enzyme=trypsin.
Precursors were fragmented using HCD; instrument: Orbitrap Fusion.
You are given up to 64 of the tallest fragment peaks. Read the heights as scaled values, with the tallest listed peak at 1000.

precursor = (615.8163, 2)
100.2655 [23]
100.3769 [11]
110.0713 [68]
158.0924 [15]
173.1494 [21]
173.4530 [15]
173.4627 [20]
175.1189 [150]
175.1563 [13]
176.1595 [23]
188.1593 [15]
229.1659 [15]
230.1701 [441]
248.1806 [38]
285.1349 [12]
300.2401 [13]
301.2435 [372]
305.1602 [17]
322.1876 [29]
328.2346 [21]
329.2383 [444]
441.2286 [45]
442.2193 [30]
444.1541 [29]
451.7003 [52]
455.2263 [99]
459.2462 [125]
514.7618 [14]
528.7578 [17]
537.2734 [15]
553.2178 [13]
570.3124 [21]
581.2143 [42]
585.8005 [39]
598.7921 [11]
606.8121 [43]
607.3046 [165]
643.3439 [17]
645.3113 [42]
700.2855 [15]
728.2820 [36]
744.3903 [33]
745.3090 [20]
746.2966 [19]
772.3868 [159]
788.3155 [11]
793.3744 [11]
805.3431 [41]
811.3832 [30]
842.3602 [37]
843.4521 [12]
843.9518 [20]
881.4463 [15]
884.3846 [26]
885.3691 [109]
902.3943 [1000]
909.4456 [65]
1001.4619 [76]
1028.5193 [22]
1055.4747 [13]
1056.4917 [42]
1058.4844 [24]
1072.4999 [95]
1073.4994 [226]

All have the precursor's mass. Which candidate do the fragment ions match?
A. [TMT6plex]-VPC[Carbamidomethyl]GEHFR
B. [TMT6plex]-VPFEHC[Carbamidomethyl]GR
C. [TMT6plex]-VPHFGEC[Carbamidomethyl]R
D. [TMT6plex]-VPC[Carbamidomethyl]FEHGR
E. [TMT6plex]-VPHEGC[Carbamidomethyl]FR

Answer: A
The b and y ion matches total 13 for A, 6 for B, 6 for C, 7 for D and 9 for E.

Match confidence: 0.99
Interpreted peaks: 110.0713 imm. H; 158.0924 y1-NH3; 175.1189 y1; 230.1701 whole tag; 285.1349 int HF; 301.2435 a1; 305.1602 y2-NH3; 322.1876 y2; 329.2383 b1; 442.2193 y3-NH3; 444.1541 int PC[Carbamidomethyl]GE; 451.7003 y7(2+); 455.2263 b6(2+); 459.2462 y3; 528.7578 b7(2+); 581.2143 int PC[Carbamidomethyl]GEH; 606.8121 p-H2O(2+); 607.3046 p-NH3(2+); 643.3439 b4; 645.3113 y5; 728.2820 int PC[Carbamidomethyl]GEHF; 744.3903 a5; 772.3868 b5; 788.3155 y6-NH3; 805.3431 y6; 881.4463 a6; 884.3846 y7-H2O; 885.3691 y7-NH3; 902.3943 y7; 909.4456 b6